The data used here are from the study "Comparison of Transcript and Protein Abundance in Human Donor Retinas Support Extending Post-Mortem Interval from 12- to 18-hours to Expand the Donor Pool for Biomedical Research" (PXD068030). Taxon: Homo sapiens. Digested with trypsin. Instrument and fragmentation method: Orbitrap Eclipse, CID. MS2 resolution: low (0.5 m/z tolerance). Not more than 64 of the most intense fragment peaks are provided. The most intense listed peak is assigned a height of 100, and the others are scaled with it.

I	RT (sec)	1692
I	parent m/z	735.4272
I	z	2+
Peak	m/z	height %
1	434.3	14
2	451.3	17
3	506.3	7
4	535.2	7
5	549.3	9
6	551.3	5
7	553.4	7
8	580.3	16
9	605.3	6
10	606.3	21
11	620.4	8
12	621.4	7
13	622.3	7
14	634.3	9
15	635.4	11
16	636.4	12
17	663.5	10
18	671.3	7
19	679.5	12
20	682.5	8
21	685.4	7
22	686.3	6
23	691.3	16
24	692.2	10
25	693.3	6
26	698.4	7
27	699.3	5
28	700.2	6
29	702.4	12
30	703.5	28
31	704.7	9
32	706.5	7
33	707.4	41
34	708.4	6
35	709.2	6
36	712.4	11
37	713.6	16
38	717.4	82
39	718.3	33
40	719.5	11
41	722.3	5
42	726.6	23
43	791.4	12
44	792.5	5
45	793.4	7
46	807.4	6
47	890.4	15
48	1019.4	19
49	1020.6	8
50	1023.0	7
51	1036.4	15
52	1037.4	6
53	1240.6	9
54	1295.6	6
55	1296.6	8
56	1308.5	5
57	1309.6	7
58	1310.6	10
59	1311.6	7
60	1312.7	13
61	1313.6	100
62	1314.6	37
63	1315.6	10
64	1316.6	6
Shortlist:
  [+304.2071]-ETQQVEK[+304.2071] (moderate)
  [+304.2071]-TEAANVEK[+304.2071] (very low)
More than one peptide fits the precursor and some of the fragments.
Neutral mass: 1468.840 Da
Peak labels for the first candidate:
451.3,y1 +K[+304.2071]
580.3,y2 +E
679.5,y3 +V
807.4,y4 +Q
1036.4,y6 +TQ
535.2,b2 +[+304.2071]-ET
791.4,b4 +QQ
890.4,b5 +V
1019.4,b6 +E
635.4,a3
434.3,b1 or y1-NH3
726.6,p-H2O^2+
792.5,b4 iso1
1020.6,b6 iso1
1037.4,y6 iso1